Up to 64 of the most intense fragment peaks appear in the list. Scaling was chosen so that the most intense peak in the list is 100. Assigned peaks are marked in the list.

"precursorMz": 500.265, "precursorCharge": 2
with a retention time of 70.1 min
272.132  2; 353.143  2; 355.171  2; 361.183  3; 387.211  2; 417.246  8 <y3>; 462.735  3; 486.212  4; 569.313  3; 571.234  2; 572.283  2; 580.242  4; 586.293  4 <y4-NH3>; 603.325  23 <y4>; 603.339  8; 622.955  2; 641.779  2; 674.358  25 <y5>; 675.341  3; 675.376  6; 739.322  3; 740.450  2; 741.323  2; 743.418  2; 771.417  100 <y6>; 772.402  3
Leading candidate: DLPAWLER
Confidence: very likely, 95%
Mods: none | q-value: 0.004

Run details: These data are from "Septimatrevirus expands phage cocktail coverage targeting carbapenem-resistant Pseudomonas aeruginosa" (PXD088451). Digestion enzyme: trypsin. Instrument = timsTOF HT.